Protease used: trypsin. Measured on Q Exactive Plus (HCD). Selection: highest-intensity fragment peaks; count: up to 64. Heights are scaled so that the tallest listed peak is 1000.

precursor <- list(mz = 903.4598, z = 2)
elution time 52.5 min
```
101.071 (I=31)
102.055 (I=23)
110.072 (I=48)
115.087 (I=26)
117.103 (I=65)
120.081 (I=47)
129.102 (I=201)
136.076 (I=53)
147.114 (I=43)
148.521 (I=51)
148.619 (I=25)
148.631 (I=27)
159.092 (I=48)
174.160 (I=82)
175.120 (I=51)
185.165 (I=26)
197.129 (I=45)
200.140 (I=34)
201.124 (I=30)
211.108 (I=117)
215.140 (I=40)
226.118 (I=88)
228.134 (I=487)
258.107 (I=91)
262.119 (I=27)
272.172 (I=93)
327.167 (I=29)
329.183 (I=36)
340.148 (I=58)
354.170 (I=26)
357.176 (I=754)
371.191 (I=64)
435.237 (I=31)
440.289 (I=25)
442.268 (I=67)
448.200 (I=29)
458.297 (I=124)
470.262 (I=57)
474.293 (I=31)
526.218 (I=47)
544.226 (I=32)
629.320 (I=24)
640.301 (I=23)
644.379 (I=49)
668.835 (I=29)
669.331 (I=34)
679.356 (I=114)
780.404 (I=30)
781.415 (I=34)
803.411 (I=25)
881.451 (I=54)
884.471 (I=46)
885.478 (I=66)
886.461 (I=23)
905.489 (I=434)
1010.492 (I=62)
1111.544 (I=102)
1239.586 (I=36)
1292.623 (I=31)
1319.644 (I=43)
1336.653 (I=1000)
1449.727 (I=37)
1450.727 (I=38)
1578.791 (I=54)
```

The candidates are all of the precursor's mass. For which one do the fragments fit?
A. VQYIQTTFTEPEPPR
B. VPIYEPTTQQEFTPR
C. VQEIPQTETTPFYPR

VQEIPQTETTPFYPR, choice C. b and y ions matched: 4 for A, 3 for B and 16 for C.

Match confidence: 99%
Fragment matches:
1336.653  y11+
357.176  b3+
228.134  b2+
211.108  b2-NH3+
679.356  y5+
1111.544  y9+
272.172  y2+
258.107  int. QE
226.118  int. PQ
442.268  a4+
371.191  int. QEI
1010.492  y8+
340.148  b3-NH3+
470.262  b4+
1578.791  y13+
881.451  y7+
136.076  immonium Y
175.120  y1+
120.081  immonium F
1319.644  y11-NH3+
1450.727  y12+ isotope
1449.727  y12+
329.183  a3+
1239.586  y10+
669.331  y11++ isotope
200.140  a2+
101.071  immonium Q
435.237  y3+
780.404  y6+
327.167  int. PQT
668.835  y11++
102.055  immonium E